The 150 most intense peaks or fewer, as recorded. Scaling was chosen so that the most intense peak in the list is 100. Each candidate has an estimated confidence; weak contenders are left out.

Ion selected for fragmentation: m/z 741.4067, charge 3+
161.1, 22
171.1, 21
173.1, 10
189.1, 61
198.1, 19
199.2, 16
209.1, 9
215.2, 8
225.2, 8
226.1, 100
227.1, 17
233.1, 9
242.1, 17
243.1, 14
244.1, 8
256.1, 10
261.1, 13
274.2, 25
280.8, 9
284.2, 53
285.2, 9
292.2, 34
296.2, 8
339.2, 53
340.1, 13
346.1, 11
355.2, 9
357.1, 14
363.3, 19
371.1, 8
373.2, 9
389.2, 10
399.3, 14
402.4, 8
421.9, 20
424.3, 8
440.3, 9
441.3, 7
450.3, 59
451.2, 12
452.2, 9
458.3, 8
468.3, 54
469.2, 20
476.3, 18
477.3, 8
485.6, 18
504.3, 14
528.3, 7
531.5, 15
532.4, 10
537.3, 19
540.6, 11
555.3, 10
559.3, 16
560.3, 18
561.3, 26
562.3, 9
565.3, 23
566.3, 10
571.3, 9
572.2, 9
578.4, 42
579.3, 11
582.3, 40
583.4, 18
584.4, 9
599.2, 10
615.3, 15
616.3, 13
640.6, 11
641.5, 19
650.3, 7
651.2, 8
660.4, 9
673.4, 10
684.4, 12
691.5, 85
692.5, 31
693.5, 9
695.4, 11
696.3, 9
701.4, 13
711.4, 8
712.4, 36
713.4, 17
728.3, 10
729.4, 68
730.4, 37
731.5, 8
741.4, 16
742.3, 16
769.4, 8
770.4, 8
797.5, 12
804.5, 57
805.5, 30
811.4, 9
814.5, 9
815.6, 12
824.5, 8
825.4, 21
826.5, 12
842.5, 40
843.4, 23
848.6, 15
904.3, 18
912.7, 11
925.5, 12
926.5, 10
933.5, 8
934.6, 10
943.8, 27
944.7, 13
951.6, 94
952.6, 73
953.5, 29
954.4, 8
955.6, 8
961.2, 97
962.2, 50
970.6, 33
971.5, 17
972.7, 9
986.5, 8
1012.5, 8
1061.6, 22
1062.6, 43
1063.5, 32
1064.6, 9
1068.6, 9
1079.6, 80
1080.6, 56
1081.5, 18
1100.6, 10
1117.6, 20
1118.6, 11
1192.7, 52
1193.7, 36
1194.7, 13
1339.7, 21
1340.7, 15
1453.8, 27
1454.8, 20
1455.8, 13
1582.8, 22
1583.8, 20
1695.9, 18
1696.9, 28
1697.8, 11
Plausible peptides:
1. TSIPQLENFIQFLLQSAHK[Label:13C(6)15N(2)], 99%
PTMs: a heavy SILAC label on K19
Calculated mass: 2221.1987 Da
Mass error: -0.2 ppm
Bonds covered: 16 of 18
From protein: Intron Large complex component GCFC2 (GCFC2, P16383)
Residues: 718-736
Protein's organism: Homo sapiens
Order not shown by the fragments: T1-S2, H18-K19
Fragment annotation: 171.1 [b(2)-H2O] | 189.1 [b(2)] | 274.2 [a(3) or y(2)-H2O] | 284.2 [b(3)-H2O] | 292.2 [y(2)] | 363.3 [y(3)] | 399.3 [b(4)] | 450.3 [y(4)] | 451.2 [y(4) M+1] | 528.3 [y(13)³⁺] | 540.6 [y(9)²⁺] | 561.3 [y(5)-NH3] | 562.3 [y(5)-NH3 M+1] | 578.4 [y(5)] | 579.3 [y(5) M+1] | 673.4 [y(6)-H2O] | 691.5 [y(6)] | 692.5 [y(6) M+1] | 769.4 [b(7)] | 804.5 [y(7)] | 805.5 [y(7) M+1] | 848.6 [y(14)²⁺] | 912.7 [y(15)²⁺] | 933.5 [y(8)-H2O] | 934.6 [y(8)-NH3] | 951.6 [y(8)] | 952.6 [y(8) M+1] | 961.2 [y(16)²⁺] | 1012.5 [b(9)-H2O] | 1079.6 [y(9)] | 1080.6 [y(9) M+1] | 1192.7 [y(10)] | 1193.7 [y(10) M+1] | 1339.7 [y(11)] | 1340.7 [y(11) M+1] | 1453.8 [y(12)] | 1454.8 [y(12) M+1] | 1582.8 [y(13)] | 1583.8 [y(13) M+1] | 1695.9 [y(14)]

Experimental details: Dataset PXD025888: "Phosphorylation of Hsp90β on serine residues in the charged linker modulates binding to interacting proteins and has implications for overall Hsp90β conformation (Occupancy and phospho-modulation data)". In terms of species, the sample is from Homo sapiens. Source instrument: Orbitrap Fusion. Low-resolution MS/MS; allow 0.5 m/z on fragment masses.